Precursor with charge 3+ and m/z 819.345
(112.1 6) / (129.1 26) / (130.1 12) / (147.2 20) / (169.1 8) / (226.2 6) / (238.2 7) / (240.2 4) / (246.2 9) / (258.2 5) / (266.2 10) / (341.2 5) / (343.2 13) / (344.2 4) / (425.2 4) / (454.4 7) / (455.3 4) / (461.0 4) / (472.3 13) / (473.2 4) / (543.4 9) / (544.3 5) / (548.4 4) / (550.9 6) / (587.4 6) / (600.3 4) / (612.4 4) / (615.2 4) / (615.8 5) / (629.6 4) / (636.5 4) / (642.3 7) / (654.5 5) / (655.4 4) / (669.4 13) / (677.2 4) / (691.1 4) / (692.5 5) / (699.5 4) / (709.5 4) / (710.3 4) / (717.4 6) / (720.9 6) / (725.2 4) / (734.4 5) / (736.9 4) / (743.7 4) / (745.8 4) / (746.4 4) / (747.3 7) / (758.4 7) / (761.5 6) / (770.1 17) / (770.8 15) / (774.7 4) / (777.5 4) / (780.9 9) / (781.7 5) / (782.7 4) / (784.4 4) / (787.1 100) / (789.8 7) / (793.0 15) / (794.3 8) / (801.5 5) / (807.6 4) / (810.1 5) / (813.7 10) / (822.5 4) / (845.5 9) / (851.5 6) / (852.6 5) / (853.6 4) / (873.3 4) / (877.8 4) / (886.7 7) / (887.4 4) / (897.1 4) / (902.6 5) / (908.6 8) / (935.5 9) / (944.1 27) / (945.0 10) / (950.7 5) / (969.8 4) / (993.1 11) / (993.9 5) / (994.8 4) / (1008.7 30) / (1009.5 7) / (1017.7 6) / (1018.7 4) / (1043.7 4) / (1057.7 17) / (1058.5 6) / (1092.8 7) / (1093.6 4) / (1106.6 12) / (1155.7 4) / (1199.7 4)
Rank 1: GEAERGSGGS(ph)SGDELREDDEPVK
Assignment confidence: 50%
Not ruled out: GEAERGSGGSS(ph)GDELREDDEPVK, probability 25%; GEAERGS(ph)GGSSGDELREDDEPVK, probability 20%
The peaks do not settle the modification site.
Protein's organism: Homo sapiens
Assigned peaks, assuming the first:
| m/z | ion |
|---|---|
| 129.1 | y1-H2O |
| 147.2 | y1 |
| 169.1 | b2-H2O |
| 246.2 | y2 |
| 258.2 | b3 |
| 343.2 | y3 |
| 454.4 | y4-H2O |
| 472.3 | y4 |
| 473.2 | y4 iso1 |
| 543.4 | b5 |
| 587.4 | y5 |
| 600.3 | b6 |
| 669.4 | b7-H2O |
| 770.8 | b22^3 |
| 787.1 | p-H3PO4^3 |
| 801.5 | b9 |
| 886.7 | b18-H3PO4^2 |
| 935.5 | b18^2 |
| 944.1 | b19-H3PO4^2 |
| 993.1 | b19^2 |
| 1008.7 | b20-H3PO4^2 |
| 1057.7 | b20^2 |
| 1106.6 | b22-H3PO4^2 |

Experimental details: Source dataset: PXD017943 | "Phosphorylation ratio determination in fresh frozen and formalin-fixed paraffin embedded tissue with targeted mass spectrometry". Organism: Homo sapiens. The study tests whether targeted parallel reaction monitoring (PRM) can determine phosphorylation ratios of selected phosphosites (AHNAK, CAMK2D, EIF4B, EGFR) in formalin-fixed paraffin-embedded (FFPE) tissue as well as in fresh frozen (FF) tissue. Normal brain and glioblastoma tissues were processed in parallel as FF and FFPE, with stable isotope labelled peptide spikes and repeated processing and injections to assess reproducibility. Experimental condition: material: fresh frozen brain tissue; clinical group: normal brain. Tandem mass spectra were obtained on Orbitrap Fusion Lumos. Fragment masses are of low resolution, good to about 0.5 m/z.